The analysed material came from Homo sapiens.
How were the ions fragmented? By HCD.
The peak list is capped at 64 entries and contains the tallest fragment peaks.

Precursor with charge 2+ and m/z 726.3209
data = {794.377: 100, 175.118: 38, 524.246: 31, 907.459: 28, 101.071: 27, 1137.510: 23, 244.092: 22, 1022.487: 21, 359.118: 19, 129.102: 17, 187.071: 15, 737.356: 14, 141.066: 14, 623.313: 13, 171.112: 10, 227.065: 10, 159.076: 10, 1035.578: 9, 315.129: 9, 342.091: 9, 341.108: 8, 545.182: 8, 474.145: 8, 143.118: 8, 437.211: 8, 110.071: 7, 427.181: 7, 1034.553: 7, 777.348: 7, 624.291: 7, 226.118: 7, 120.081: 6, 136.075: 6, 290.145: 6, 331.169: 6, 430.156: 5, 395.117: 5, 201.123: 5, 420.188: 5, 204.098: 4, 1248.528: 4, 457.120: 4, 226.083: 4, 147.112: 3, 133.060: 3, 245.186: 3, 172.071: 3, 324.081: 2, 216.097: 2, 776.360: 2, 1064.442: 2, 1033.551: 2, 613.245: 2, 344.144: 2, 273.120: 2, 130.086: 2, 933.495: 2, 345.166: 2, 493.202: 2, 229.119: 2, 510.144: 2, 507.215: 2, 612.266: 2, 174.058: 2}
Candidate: ADQDDIGNVSFDR, firm
PTMs: none
Elemental formula: C59H90N18O25
Bond coverage: 11 of 12
Order taken from the database: A1-D2
Matched peaks:
y(1): 175.118
y(2): 290.145
y(3): 437.211
y(4): 524.246
y(5): 623.313
y(6): 737.356
y(7): 794.377
y(8): 907.459
y(9): 1022.487
y(10): 1137.510
b(2): 187.071
b(3): 315.129
b(4): 430.156
b(5): 545.182
y(2)-17: 273.120
y(3)-17: 420.188
y(4)-17: 507.215
y(7)-18: 776.360
y(7)-17: 777.348
a(2): 159.076
internal IG-28: 143.118
internal IG: 171.112
internal GN: 172.071
internal DI-28: 201.123
internal DQ-28: 216.097
internal DI: 229.119
internal DQ: 244.092
internal DDI: 344.144
internal DQD: 359.118
internal DQDD: 474.145
immonium Q: 101.071
immonium F: 120.081